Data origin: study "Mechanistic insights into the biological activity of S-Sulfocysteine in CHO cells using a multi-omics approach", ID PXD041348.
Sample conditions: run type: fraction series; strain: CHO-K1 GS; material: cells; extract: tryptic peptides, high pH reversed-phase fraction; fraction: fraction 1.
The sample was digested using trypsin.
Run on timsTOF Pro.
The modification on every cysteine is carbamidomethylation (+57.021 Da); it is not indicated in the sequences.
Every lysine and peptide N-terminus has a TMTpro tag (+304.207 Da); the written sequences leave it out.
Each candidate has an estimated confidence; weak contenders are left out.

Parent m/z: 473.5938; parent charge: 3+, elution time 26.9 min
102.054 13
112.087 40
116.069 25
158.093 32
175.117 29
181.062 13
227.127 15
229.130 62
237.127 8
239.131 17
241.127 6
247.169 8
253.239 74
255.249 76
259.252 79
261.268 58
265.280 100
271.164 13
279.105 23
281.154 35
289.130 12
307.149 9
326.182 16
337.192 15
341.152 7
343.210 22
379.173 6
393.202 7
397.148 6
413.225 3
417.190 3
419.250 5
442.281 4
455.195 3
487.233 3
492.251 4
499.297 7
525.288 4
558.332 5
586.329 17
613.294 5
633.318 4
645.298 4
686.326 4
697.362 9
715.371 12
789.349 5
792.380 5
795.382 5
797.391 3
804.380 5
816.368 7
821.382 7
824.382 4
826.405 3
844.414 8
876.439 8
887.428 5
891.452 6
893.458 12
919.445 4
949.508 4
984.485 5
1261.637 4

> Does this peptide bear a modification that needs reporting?
No, none.

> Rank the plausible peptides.
GGREESGVPAR
Match probability: 99%

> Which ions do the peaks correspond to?
102.054 [imm E], 112.087 [imm R-NH3], 158.093 [y1-NH3], 175.117 [y1], 229.130 [y2-NH3], 326.182 [y3-NH3], 343.210 [y3], 419.250 [b2], 442.281 [y4], 492.251 [y9-NH3^2+], 499.297 [y5], 558.332 [b3-NH3], 586.329 [y6], 697.362 [y7-H2O], 715.371 [y7], 826.405 [y8-H2O], 844.414 [y8]

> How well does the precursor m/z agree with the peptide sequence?
Calculated m/z: 473.5939; error: -0.2 ppm.

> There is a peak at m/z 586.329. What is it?
The ion y6 accounts for m/z 586.329: the last 6 residues (SGVPAR), charge 1+.

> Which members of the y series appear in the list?
y1, y3, y4, y5, y6, y7 and y8.

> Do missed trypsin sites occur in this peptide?
The number of missed sites is 1: after R3.